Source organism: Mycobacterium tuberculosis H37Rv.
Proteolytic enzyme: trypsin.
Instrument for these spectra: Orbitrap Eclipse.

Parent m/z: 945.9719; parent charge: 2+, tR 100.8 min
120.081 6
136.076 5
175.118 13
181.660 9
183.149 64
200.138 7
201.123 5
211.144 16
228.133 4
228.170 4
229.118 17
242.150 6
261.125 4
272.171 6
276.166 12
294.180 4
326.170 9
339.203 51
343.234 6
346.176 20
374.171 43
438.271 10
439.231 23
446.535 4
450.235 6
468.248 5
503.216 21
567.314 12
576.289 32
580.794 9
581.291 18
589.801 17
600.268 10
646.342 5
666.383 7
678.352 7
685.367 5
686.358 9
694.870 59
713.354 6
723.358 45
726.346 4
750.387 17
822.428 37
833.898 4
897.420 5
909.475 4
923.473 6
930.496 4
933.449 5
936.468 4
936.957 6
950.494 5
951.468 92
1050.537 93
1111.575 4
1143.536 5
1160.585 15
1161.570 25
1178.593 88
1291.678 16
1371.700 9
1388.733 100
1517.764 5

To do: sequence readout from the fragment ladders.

The neutral mass calculated from the precursor m/z 945.9719 and charge 2+ is 1889.929 Da.

Starting from water plus a proton (19.018), the y series reads from the C-terminus:
y1 175.118: +156.100 = R
y2 276.166: +101.048 = T
y3 439.231: +163.065 = Y
y4 576.289: +137.058 = H
y5 723.358: +147.069 = F
y6 822.428: +99.070 = V
y7 951.468: +129.040 = E
y8 1050.537: +99.069 = V
y9 1178.593: +128.056 = Q
y10 1291.678: +113.085 = L/I
y11 1388.733: +97.055 = P
y12 1517.764: +129.031 = E
Gap between the last y ion and the whole peptide (MH+): 373.17 = a gap (residues unknown)

Stepping through the b ions from the N-terminus, beginning from a proton (1.007):
b ion 374.171: +373.164 = a gap (residues unknown)
b ion 503.216: +129.045 = E
b ion 600.268: +97.052 = P
b ion 713.354: +113.086 = L/I

From these steps alone: <gap 373.164>EPLQVEVFHYTR. Any L could be I.

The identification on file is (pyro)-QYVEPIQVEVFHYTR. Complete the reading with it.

373.164 = (pyro)-QYV (calculated 373.164)
Whole peptide: calculated 1889.931 Da, measured 1889.929.

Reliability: 99%
Peak assignments: imm(F) 120.081, imm(Y) 136.076, y1 175.118, PI-28 internal 183.149, QV-28 internal 200.138, VE-28 internal 201.123, PI internal 211.144, QV internal 228.133, VE internal 229.118, IQ internal 242.150, y2 276.166, VEP internal 326.170, PIQ internal 339.203, a3 346.176, b3 374.171, PIQV internal 438.271, y3 439.231, EPIQ internal 468.248, b4 503.216, PIQVE internal 567.314, y4 576.289, y9-18^2 580.794, y9-17^2 581.291, y9^2 589.801, b5 600.268, y10^2 646.342, PIQVEV internal 666.383, y11-17^2 686.358, y11^2 694.870, b6 713.354, y5 723.358, y12-18^2 750.387, y6 822.428, y7-18 933.449, y7 951.468, y8 1050.537, y9-18 1160.585, y9-17 1161.570, y9 1178.593, y10 1291.678, y11-17 1371.700, y11 1388.733, y12 1517.764